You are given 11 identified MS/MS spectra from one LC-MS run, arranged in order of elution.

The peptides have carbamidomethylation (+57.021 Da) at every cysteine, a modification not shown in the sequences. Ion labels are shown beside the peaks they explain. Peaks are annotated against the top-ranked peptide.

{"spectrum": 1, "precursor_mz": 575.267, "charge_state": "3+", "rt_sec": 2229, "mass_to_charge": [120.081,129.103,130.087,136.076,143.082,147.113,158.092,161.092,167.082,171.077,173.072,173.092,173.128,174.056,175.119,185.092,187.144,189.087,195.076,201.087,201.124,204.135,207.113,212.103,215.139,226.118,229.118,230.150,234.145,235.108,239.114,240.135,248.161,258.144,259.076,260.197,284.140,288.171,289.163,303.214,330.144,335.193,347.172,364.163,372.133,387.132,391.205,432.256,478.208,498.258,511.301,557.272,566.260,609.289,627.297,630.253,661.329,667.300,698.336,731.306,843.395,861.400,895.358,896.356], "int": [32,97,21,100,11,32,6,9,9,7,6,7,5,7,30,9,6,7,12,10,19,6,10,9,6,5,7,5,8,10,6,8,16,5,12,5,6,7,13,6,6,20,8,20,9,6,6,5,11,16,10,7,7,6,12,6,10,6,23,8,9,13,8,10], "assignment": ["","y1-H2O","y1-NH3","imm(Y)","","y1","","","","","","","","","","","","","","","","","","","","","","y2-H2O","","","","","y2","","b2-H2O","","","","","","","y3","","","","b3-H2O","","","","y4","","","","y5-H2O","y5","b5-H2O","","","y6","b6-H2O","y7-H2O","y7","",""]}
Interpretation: EM[Oxidation]QKDTLYAEYSTK as its M+1 isotope
Match confidence: 0.90
Also possible: none found
Molecular formula: C74H115N17O28S; Calculated mass: 1721.7818 Da; Matched intensity: 48%; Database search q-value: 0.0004; Precursor neutral mass: 1722.779 Da (M+1 peak); Order not fixed by the main ion series: E1-L7

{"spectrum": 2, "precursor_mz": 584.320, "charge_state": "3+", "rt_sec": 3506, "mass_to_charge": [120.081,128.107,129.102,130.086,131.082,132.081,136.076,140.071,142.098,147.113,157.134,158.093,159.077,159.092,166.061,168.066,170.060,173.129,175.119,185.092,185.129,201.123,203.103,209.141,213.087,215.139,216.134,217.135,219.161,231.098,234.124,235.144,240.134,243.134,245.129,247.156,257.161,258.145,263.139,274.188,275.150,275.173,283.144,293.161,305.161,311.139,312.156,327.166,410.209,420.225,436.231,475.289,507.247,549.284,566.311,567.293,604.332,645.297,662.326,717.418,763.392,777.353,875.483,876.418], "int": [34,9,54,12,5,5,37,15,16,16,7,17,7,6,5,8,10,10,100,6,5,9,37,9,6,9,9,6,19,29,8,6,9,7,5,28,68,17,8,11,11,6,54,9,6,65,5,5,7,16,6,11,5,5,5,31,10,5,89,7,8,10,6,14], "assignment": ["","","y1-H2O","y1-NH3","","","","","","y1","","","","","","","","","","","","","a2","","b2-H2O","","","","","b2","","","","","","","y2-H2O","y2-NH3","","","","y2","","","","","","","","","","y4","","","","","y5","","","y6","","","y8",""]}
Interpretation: TELSKESVSALESLQK as its M+2 isotope
Match confidence: 0.90
Also possible: none found
Molecular formula: C74H129N19O29; Calculated mass: 1747.9204 Da; Matched intensity: 26%; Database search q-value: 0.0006; Precursor neutral mass: 1749.938 Da (M+2 peak); Order not fixed by the main ion series: T1-E2, L3-V8, S9-A10, S13-L14

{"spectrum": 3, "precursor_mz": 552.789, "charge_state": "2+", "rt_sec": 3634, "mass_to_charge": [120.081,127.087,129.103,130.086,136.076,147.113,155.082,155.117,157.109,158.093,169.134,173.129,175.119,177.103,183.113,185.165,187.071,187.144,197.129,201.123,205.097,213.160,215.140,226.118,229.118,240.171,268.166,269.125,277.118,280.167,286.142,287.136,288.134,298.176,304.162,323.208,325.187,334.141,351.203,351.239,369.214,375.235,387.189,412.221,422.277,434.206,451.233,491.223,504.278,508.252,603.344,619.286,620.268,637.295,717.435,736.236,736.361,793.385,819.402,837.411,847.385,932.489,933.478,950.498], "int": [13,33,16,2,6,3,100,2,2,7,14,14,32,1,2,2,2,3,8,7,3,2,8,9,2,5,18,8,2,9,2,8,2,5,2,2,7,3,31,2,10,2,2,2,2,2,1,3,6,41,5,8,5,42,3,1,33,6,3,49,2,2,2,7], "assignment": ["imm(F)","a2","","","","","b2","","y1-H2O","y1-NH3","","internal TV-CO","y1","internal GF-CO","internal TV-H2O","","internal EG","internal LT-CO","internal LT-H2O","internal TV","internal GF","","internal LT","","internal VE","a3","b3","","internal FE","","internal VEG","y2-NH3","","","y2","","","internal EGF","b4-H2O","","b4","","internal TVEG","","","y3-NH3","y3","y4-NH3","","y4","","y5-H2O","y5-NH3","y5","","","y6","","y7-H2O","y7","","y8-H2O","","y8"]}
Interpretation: [Delta:H(2)C(2)]-AGLTVEGFER
Match confidence: 0.90
Also possible: none found
Calculated mass: 1103.5611 Da; Matched intensity: 81%; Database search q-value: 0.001; Precursor neutral mass: 1103.563 Da; Order not fixed by the main ion series: A1-G2

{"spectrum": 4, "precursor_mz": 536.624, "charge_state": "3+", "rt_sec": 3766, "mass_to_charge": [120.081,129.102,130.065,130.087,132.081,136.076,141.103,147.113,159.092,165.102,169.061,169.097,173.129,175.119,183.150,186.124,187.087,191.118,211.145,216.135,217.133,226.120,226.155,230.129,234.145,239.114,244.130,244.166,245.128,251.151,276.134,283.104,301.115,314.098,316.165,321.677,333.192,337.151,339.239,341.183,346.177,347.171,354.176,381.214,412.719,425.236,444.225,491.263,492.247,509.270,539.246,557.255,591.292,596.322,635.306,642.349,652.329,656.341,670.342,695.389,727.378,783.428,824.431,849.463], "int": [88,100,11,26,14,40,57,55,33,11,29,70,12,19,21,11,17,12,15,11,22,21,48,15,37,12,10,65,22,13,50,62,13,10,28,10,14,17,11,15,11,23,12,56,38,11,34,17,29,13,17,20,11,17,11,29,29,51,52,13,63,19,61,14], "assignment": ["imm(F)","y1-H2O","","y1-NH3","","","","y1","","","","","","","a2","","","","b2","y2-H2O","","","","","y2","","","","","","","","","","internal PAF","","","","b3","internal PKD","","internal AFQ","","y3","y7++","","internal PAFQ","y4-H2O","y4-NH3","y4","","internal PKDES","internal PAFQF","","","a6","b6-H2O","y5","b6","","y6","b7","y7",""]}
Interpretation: LPKDESLPAFQFSK as its M+1 isotope
Match confidence: 0.99
Also possible: none found
Molecular formula: C75H115N17O22; Calculated mass: 1605.8403 Da; Matched intensity: 53%; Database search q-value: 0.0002; Precursor neutral mass: 1606.850 Da (M+1 peak); Order not fixed by the main ion series: L1-P2, D4-S6

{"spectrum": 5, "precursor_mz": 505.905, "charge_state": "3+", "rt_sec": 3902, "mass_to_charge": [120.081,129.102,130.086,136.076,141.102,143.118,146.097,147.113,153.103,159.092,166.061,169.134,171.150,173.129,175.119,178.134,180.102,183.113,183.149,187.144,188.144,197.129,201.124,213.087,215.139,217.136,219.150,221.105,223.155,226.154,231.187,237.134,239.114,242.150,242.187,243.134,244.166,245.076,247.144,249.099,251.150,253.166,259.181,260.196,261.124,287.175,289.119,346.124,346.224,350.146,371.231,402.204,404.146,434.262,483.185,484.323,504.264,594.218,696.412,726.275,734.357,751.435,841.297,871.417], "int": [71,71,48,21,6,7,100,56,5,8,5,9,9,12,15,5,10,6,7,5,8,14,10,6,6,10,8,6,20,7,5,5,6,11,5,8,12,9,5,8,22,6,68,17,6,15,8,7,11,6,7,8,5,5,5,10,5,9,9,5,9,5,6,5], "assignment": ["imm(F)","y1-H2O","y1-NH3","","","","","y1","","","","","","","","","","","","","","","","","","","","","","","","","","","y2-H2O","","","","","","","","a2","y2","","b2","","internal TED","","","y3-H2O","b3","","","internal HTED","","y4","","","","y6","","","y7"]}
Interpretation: [Delta:H(2)C(2)]-IFDDQHTEDELK
Match confidence: 0.85
Also possible: none found
Calculated mass: 1514.6889 Da; Matched intensity: 44%; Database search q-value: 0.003; Precursor neutral mass: 1514.693 Da; Order not fixed by the main ion series: I1-F2, D4-Q5, T7-E8, D9-E10

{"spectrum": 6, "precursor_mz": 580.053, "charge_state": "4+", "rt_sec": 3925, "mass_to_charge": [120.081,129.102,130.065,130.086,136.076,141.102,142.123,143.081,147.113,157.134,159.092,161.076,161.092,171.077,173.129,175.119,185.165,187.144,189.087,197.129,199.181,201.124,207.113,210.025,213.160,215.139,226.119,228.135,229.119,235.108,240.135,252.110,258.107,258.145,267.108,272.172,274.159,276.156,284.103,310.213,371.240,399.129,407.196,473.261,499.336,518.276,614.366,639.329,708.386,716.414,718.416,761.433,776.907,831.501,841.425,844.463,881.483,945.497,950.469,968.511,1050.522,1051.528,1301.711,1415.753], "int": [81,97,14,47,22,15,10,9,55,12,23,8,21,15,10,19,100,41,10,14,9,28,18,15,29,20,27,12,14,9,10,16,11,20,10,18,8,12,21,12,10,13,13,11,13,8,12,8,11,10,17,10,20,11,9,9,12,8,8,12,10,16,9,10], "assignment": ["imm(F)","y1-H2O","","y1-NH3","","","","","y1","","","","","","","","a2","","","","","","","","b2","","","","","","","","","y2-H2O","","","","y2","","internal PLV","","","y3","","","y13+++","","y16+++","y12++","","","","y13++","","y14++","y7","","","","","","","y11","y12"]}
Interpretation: VLTSSFEHNAVMRPLVQMEK as its M+1 isotope
Match confidence: 0.99
Also possible: none found
Molecular formula: C101H166N28O30S2; Calculated mass: 2315.1766 Da; Matched intensity: 45%; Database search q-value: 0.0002; Precursor neutral mass: 2316.183 Da (M+1 peak); Order not fixed by the main ion series: V1-L2, T3-S4, S5-F6, A10-R13, P14-Q17

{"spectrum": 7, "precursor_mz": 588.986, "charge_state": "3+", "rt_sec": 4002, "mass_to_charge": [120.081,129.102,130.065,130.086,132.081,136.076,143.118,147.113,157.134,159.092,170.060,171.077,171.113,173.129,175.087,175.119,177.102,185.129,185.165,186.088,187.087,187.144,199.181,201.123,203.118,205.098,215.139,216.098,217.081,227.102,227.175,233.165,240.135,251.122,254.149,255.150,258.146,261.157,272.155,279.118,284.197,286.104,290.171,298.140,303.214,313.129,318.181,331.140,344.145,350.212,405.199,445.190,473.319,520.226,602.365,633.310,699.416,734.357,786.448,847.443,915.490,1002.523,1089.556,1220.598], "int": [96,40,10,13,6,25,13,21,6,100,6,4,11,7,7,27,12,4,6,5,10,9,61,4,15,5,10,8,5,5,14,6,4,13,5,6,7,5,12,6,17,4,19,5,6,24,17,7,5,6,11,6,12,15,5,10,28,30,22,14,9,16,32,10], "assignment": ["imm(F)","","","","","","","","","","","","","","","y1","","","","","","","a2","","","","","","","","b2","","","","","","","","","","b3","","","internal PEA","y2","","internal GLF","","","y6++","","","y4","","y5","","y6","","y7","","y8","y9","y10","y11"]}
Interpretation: IIGLFMSSESPEAVKR as its M+1 isotope
Match confidence: 0.99
Also possible: none found
Molecular formula: C78H130N20O24S; Calculated mass: 1762.9288 Da; Matched intensity: 40%; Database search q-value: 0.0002; Precursor neutral mass: 1763.936 Da (M+1 peak); Order not fixed by the main ion series: L4-F5, A13-V14

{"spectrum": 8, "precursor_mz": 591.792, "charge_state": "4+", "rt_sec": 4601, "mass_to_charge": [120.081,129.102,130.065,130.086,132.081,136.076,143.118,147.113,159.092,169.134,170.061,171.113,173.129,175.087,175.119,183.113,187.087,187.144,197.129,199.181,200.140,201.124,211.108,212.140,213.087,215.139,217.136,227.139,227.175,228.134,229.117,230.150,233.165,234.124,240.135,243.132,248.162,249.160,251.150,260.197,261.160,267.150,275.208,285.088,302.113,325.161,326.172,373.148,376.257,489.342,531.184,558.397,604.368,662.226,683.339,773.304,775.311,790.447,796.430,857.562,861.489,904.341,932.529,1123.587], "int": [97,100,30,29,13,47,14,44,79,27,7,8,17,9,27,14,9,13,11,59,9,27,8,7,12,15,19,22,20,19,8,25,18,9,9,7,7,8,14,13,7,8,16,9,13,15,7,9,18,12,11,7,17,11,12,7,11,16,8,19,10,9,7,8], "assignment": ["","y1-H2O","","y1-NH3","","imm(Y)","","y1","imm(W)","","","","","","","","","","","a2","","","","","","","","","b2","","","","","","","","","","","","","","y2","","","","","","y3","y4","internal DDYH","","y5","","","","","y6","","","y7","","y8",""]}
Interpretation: ILMDDYHLEWDAAWDITKK as its M+1 isotope
Match confidence: 0.99
Also possible: none found
Molecular formula: C109H159N25O32S; Calculated mass: 2362.1304 Da; Matched intensity: 40%; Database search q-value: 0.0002; Precursor neutral mass: 2363.139 Da (M+1 peak); Order not fixed by the main ion series: M3-D11

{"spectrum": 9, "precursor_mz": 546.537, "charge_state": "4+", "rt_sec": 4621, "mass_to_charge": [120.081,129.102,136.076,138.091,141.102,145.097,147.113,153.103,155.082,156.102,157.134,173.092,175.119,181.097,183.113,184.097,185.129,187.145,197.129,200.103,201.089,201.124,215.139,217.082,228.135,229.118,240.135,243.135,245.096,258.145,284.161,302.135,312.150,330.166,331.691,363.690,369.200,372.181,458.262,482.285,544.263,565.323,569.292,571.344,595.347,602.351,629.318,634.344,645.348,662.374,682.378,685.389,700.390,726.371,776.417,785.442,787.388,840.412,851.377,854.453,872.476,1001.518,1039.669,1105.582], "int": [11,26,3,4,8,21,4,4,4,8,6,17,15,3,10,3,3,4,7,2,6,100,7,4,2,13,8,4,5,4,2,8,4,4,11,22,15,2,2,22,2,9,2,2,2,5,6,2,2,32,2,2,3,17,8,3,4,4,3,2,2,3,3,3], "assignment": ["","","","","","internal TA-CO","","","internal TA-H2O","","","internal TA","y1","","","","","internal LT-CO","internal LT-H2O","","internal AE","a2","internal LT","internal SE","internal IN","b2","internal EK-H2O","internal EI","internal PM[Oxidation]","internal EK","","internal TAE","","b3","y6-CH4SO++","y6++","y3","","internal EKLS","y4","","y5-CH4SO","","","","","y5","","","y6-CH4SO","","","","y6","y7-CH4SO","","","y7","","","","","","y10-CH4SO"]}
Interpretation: DLTAEIEKLSEINPM[Oxidation]LGHR as its M+1 isotope
Match confidence: 0.90
Also possible: none found
Molecular formula: C93H156N26O32S; Calculated mass: 2181.1100 Da; Matched intensity: 72%; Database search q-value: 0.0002; Precursor neutral mass: 2182.119 Da (M+1 peak); Order not fixed by the main ion series: D1-L2, A4-I12, G17-H18

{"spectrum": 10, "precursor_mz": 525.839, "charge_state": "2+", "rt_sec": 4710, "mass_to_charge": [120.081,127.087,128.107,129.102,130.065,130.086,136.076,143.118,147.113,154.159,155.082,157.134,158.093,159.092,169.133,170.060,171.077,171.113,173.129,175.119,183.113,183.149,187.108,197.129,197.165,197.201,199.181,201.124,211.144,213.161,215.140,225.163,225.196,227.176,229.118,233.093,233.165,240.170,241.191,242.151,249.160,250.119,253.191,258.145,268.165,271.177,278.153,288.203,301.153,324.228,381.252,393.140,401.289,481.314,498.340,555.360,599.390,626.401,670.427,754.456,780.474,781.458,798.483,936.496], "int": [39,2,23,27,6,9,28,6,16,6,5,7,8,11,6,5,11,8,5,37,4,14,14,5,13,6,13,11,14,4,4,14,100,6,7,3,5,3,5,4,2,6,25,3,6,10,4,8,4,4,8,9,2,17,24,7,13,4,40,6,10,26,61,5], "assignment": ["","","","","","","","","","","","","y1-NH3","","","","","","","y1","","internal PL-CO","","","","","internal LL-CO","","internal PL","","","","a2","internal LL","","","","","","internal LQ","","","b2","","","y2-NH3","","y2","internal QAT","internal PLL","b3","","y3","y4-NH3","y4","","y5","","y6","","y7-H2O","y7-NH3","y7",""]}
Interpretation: [Delta:H(2)C(2)]-LLQATPLLR
Match confidence: 0.85
Also possible: none found
Calculated mass: 1049.6597 Da; Matched intensity: 55%; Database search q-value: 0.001; Precursor neutral mass: 1049.663 Da; Order not fixed by the main ion series: L1-L2

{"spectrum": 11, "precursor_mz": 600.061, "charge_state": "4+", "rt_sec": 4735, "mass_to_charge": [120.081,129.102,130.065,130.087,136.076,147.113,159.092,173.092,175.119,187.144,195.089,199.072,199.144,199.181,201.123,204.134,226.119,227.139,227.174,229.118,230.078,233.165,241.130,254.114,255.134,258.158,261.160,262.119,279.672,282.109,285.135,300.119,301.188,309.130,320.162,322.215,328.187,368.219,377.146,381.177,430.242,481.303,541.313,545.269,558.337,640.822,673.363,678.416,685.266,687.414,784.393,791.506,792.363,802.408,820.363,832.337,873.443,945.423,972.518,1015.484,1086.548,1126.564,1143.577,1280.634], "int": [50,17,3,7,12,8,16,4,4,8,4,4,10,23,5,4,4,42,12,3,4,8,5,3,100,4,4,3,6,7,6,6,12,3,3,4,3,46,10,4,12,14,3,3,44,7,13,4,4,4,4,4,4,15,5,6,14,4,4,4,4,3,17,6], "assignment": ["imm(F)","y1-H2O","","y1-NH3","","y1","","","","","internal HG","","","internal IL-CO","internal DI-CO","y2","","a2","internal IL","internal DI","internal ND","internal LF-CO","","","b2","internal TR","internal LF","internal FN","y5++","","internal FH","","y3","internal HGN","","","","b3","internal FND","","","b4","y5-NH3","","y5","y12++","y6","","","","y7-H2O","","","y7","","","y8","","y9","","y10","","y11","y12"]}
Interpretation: [Delta:H(2)C(2)]-IDILLFNDFHGNVAEDTRPGK
Match confidence: 0.90
Also possible: none found
Calculated mass: 2396.2125 Da; Matched intensity: 77%; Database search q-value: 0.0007; Precursor neutral mass: 2396.215 Da; Order not fixed by the main ion series: I1-D2, L5-F9, T17-R18

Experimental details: The origin of the sample is Treponema denticola ATCC 35405. The sample: strain: ATCC 35405. The proteins had been digested by trypsin. Run on Q Exactive, fragmented with HCD.